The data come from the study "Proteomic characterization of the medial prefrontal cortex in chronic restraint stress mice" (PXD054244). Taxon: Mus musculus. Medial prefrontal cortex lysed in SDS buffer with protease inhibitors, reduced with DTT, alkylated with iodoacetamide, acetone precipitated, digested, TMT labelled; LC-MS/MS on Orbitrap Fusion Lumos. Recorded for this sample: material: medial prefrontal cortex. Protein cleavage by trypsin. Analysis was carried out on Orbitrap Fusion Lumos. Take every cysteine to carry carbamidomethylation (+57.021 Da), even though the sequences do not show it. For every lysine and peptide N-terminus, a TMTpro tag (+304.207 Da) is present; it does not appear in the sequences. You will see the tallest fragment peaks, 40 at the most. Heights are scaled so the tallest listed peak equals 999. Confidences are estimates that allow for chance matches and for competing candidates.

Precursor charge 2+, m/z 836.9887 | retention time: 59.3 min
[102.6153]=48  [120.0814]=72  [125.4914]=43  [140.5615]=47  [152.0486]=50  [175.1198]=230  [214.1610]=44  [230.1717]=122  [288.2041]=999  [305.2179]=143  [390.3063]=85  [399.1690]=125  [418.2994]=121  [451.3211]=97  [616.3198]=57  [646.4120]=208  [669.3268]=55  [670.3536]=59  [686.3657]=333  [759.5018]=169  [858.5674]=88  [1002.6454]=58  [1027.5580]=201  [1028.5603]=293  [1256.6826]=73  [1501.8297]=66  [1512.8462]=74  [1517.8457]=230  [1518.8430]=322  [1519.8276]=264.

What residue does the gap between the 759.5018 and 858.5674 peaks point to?
The peaks are 99.0656 apart, matching valine (V) with residue mass 99.0684.

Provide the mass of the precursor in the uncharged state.
1671.963 Da = 2 × (m/z − 1.00728).

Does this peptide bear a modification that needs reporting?
No.

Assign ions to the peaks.
y1 at 175.1198, y2 at 288.2041, y5 at 686.3657, y8 at 1027.5580, b1 at 418.2994, b3 at 646.4120, b4 at 759.5018, b5 at 858.5674, a1 at 390.3063, internal PWD at 399.1690, intact tag at 305.2179

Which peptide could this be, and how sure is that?
LLDLVEPWDLR 0.99

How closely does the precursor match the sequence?
Calculation gives m/z 836.9833, hence an error of +6.5 ppm.

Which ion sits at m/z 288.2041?
For m/z 288.2041, the assignment is y2: the last 2 residues (LR), charge 1+.

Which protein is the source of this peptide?
Maestro heat-like repeat-containing protein family member 1 (Mroh1, E0CZ22), residues 1433 to 1443.